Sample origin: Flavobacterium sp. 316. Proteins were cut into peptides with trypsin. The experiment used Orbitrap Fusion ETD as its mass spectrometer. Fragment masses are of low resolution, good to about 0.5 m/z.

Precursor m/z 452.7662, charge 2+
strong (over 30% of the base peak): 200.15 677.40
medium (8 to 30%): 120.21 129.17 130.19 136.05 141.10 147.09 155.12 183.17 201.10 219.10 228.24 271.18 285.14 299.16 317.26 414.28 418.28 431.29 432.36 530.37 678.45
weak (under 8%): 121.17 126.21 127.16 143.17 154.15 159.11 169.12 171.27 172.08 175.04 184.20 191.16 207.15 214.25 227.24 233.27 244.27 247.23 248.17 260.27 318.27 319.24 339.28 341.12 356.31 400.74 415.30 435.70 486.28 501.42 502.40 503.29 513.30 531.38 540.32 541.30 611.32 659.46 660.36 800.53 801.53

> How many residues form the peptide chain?
A total of 8 residues.

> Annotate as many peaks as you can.
m/z 200.15: a2+
m/z 677.40: y6+
m/z 530.37: y5+
m/z 431.29: y4+
m/z 678.45: y6+ iso1
m/z 129.17: y1-H2O+
m/z 147.09: y1+
m/z 317.26: y3+
m/z 120.21: Imm-F
m/z 228.24: b2+
m/z 414.28: y4-NH3+
m/z 299.16: y3-H2O+
m/z 531.38: y5+ iso1
m/z 260.27: y2+
m/z 660.36: y6-NH3+
m/z 513.30: y5-NH3+
m/z 415.30: y4-NH3+ iso1
m/z 659.46: y6-H2O+

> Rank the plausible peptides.
- NIFVNGLK, very high, 99%

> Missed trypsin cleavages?
No.

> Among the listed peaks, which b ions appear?
b2.

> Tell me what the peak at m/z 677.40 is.
m/z 677.40 corresponds to y6+, i.e. the last 6 residues (FVNGLK), charge 1+.